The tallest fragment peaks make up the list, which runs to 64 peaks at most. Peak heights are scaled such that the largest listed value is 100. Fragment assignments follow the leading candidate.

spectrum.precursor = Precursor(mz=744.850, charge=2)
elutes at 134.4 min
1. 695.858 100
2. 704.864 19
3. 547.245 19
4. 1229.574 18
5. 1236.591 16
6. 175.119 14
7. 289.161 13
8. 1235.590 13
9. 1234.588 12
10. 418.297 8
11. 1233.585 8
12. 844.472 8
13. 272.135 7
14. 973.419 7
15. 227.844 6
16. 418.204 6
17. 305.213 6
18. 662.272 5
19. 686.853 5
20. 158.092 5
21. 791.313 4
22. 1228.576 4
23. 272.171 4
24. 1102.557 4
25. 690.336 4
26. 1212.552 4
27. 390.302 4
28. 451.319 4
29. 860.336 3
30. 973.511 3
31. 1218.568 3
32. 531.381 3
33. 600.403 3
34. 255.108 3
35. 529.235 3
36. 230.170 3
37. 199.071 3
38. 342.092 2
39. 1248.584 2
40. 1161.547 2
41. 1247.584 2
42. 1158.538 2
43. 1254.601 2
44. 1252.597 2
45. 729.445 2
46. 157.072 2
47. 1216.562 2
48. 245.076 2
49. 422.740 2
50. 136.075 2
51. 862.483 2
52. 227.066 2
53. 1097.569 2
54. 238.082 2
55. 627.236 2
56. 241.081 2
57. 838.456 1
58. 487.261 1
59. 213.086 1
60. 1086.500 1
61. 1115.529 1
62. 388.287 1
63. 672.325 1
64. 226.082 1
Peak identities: {"y1-NH3": 158.092, "y1": 175.119, "internal-ED-H2O": 227.066, "internal-ED": 245.076, "y2-NH3": 272.135, "y2": 289.161, "tag ion": 305.213, "a1": 390.302, "y3": 418.204, "b1": 418.297, "y4-H2O": 529.235, "b2": 531.381, "y4": 547.245, "b3-H3PO4": 600.403, "y5": 662.272, "precursor-H3PO4²⁺": 695.858, "b4-H3PO4": 729.445, "y6": 791.313, "b5-H3PO4": 844.472, "y7-H3PO4": 860.336, "y8-H3PO4": 973.419, "b6-H3PO4": 973.511, "b7-H3PO4": 1102.557}
ID: [TMTpro]-LLS[Phospho]EDEENR
Reliability: 99%
Molecular formula: C52[13C]7H99N14[15N]2O26P | Cleavages seen: 8 of 8 | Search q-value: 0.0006 | Neutral mass: 1487.685 Da | Stretches of unproven order: none

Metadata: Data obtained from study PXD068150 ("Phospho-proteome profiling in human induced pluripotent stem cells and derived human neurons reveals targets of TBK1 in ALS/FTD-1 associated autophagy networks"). Species sampled: Homo sapiens. Sample details: method: TMTpro 18-plex, Orbitrap HCD MS2. The peptides result from digestion with trypsin. The method of fragmentation was HCD.